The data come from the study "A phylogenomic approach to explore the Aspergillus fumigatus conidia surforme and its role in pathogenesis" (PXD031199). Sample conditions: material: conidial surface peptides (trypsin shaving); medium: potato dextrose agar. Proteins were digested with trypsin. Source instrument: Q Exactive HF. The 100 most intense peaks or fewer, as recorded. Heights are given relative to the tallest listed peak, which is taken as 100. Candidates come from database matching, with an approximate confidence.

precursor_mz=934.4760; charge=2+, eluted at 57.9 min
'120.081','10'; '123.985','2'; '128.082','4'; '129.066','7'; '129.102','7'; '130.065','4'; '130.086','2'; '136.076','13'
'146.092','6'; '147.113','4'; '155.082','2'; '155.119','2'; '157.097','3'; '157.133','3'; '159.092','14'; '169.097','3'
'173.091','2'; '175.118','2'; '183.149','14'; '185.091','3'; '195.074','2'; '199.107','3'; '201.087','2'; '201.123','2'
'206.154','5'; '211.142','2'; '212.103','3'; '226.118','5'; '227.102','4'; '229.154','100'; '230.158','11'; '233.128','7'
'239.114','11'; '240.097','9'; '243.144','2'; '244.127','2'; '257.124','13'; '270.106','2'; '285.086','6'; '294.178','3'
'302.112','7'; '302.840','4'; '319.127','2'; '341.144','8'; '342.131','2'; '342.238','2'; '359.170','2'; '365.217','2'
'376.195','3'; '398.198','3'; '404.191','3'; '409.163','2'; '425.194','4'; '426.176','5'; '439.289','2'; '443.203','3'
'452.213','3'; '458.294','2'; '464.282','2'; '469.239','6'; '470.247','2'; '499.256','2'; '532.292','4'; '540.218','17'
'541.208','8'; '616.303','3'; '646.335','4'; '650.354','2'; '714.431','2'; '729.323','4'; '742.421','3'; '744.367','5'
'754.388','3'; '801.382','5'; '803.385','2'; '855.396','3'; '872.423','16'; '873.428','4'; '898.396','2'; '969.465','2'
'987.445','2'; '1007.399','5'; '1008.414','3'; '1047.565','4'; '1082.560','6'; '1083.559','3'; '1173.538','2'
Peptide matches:
1) QQWDPENKFGAGAPIPL	0.70
Observed mass: 1866.937 Da
Assignments: 229.154 [y2+] | 342.238 [y3+] | 439.289 [y4+] | 257.124 [b2+] | 443.203 [b3+] | 1173.538 [b9+] | 211.142 [y2-H2O+] | 239.114 [b2-H2O+] | 240.097 [b2-NH3+] | 425.194 [b3-H2O+] | 426.176 [b3-NH3+] | 540.218 [b4-H2O+] | 541.208 [b4-NH3+] | 129.066 [internal-GA] | 169.097 [internal-AP] | 199.107 [internal-PE-CO] | 226.118 [internal-GAP] | 227.102 [internal-PE] | 243.144 [internal-NK] | 302.112 [internal-WD] | 341.144 [internal-PEN] | 342.131 [internal-DPE] | 469.239 [internal-PENK] | 120.081 [F immonium] | 159.092 [W immonium] | 230.158 [y2+ iso1]